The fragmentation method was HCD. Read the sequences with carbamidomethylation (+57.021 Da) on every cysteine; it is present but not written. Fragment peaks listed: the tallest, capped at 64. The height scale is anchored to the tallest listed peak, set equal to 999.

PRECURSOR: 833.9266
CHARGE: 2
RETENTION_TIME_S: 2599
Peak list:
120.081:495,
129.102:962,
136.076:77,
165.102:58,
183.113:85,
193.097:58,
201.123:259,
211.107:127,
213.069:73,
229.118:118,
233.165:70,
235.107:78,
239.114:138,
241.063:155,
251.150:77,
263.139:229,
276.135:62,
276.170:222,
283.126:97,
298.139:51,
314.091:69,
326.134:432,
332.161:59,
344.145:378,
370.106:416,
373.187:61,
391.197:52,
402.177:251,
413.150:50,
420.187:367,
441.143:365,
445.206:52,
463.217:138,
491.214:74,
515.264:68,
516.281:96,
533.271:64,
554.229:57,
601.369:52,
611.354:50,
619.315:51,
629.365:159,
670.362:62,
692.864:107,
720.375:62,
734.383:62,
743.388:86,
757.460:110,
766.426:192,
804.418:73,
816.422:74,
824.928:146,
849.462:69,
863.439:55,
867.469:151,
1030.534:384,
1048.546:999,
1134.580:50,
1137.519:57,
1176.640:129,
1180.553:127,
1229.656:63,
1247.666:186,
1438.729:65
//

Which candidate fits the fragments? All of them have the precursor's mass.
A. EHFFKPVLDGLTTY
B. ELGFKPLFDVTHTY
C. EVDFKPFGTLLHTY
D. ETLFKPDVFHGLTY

Answer: C

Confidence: 0.99
What each peak is: 1048.546 (y9), 120.081 (Imm-F), 326.134 (b3-H2O), 1030.534 (y9-H2O), 344.145 (b3), 420.187 (y3), 201.123 (a2), 402.177 (y3-H2O), 276.170 (FK internal), 1247.666 (b11), 629.365 (PFGTLL internal), 824.928 (precursor-H2O^2+), 239.114 (HT internal), 463.217 (a4), 1176.640 (y10), 211.107 (b2-H2O), 229.118 (b2), 692.864 (b12^2+), 283.126 (y2), 516.281 (PFGTL internal), 743.388 (b13^2+), 136.076 (Imm-Y), 251.150 (LH internal), 491.214 (b4), 804.418 (y7), 515.264 (y4-H2O), 1438.729 (y12), 533.271 (y4), 1229.656 (b11-H2O), 734.383 (b13-H2O^2+), 391.197 (DFK internal), 619.315 (b5), 1134.580 (b10)